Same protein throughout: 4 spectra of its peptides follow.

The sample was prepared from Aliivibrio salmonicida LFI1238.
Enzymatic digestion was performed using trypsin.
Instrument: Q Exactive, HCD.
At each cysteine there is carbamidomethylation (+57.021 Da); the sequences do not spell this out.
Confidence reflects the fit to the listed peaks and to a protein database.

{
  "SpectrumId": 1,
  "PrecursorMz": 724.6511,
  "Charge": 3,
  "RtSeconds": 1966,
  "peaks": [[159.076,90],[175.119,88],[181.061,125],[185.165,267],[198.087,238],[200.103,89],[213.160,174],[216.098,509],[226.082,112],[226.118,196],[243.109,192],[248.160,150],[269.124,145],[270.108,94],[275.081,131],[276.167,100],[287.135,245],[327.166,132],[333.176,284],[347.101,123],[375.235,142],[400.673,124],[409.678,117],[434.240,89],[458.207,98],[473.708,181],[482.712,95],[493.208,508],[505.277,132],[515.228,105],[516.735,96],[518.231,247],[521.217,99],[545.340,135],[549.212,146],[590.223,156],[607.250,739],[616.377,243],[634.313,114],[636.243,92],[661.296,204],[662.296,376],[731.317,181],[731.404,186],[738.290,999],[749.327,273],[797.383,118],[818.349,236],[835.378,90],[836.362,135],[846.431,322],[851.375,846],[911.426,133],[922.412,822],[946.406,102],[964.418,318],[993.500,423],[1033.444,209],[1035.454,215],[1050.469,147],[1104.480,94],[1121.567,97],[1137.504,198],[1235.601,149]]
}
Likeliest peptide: LPSCGFSSQASQALMNCGEK [85%]
Annotated peaks: y3 at 333.176; y4 at 493.208; y5 at 607.250; y6 at 738.290; y7 at 851.375; y8 at 922.412; y9 at 1050.469; y10 at 1137.504; b4 at 458.207; b5 at 515.228; b6 at 662.296; b7 at 749.327; b8 at 836.362; b9 at 964.418; b10 at 1035.454; y5-NH3 at 590.223; y9-NH3 at 1033.444; y9-H2O(2+) at 516.735; b7-H2O at 731.317; b8-H2O at 818.349; b9-H2O at 946.406; b11-H2O at 1104.480; internal-AS at 159.076; internal-SQ-H2O at 198.087; internal-QA at 200.103; internal-SQ at 216.098; internal-SQA-H2O at 269.124; internal-NC at 275.081; internal-SQA at 287.135; internal-CGE at 347.101; internal-PSCGF at 549.212; internal-PSCGFS at 636.243
Probable co-eluting peptide: VLNQFDDAGIVTR/2 at m/z 724.38, with y1 at 175.119; b2 at 213.160; y2 at 276.167; y3 at 375.235; y5 at 545.340; y6 at 616.377; y7 at 731.404; y8 at 846.431; y9 at 993.500; y11 at 1235.601

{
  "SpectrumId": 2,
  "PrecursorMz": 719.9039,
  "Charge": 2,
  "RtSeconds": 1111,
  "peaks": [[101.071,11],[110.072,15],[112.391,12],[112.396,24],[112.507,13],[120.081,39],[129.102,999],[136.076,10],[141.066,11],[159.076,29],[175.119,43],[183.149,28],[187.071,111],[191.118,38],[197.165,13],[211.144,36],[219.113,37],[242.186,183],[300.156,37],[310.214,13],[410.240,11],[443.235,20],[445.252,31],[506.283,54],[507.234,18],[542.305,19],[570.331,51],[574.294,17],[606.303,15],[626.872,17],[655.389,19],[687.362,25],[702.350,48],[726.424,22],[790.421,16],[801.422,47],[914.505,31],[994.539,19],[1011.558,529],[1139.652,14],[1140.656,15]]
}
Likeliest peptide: GELKPLVQEAAQR [99%]
Annotated peaks: y1 at 175.119; y4 at 445.252; y5 at 574.294; y6 at 702.350; y7 at 801.422; y8 at 914.505; y9 at 1011.558; y9(2+) at 506.283; y10 at 1139.652; y10(2+) at 570.331; y11(2+) at 626.872; b2 at 187.071; b3 at 300.156; b4-H2O at 410.240; a2 at 159.076; internal-PLV at 310.214; immonium Q at 101.071; y10 13C at 1140.656

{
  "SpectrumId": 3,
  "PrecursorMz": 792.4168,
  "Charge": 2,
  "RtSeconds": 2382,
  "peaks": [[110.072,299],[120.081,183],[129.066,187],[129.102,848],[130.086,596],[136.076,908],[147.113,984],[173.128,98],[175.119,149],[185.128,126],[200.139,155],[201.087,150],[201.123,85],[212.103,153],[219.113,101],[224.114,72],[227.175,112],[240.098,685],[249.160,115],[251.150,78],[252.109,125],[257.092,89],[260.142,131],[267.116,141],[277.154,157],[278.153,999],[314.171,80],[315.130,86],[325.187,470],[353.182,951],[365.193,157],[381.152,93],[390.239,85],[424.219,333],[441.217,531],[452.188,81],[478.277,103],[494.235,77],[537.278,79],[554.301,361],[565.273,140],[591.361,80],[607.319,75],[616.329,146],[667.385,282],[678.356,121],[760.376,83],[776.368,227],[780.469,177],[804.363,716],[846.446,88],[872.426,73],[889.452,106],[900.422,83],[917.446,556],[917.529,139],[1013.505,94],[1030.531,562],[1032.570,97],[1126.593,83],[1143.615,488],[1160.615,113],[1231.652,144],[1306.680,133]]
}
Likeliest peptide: [Gln->pyro-Glu]-QQIAENHIILYMK [99%]
Annotated peaks: y1 at 147.113; y2 at 278.153; y3 at 441.217; y4 at 554.301; y5 at 667.385; y6 at 780.469; y7 at 917.529; y9 at 1160.615; y10 at 1231.652; y10(2+) at 616.329; b2 at 240.098; b3 at 353.182; b4 at 424.219; b7 at 804.363; b8 at 917.446; b9 at 1030.531; b10 at 1143.615; b11 at 1306.680; y1-H2O at 129.102; y1-NH3 at 130.086; y2-H2O at 260.142; y4-NH3 at 537.278; y10-H2O(2+) at 607.319; b8-NH3 at 900.422; b9-NH3 at 1013.505; b10-NH3 at 1126.593; a2 at 212.103; a3 at 325.187; a7 at 776.368; a8 at 889.452; internal-IA at 185.128; internal-AE at 201.087; internal-NH-CO at 224.114; internal-II at 227.175; internal-LY-CO at 249.160; internal-HI at 251.150; internal-NH at 252.109; internal-LY at 277.154; internal-IAE at 314.171; internal-AEN at 315.130; internal-NHI at 365.193; internal-ENH at 381.152; internal-ILY at 390.239; internal-AENH at 452.188; internal-NHII at 478.277; internal-ENHI at 494.235; immonium H at 110.072; immonium Y at 136.076

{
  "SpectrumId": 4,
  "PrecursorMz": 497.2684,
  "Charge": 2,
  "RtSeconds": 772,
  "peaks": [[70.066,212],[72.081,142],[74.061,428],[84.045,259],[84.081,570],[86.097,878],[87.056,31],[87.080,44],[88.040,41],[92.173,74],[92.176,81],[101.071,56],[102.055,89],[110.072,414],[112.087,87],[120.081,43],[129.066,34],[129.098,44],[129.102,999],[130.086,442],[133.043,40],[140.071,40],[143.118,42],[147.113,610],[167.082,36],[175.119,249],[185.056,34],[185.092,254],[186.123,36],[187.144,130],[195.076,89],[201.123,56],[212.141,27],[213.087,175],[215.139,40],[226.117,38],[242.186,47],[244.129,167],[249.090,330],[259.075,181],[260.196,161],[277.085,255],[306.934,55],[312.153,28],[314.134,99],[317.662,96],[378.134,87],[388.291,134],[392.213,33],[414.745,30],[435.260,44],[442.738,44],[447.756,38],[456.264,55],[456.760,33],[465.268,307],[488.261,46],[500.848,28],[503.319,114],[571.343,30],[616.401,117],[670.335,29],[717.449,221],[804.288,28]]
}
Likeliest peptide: M[Oxidation]ETIDKIK [99%]
Annotated peaks: y1 at 147.113; y2 at 260.196; y3 at 388.291; y4 at 503.319; y5 at 616.401; y6 at 717.449; b2 at 277.085; b3 at 378.134; y1-H2O at 129.102; y1-NH3 at 130.086; y2-H2O at 242.186; y7-H2O(2+) at 414.745; b2-CH4SO at 213.087; b2-H2O at 259.075; b3-CH4SO at 314.134; a2 at 249.090; p-CH4SO(2+) at 465.268; p-H2O(2+) at 488.261; immonium T at 74.061; immonium E-H2O at 84.045; immonium K-NH3 at 84.081; immonium L/I at 86.097; immonium D at 88.040; immonium E at 102.055

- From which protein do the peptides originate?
  Glutaredoxin (VSAL_I1859, B6ENQ0).

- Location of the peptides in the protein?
  METIDKIK (1-8), QQIAENHIILYMK (9-21), LPSCGFSSQASQALMNCGEK (26-45), GELKPLVQEAAQR (93-105).

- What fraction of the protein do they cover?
  The protein has 111 residues and they cover 54 of them (49%).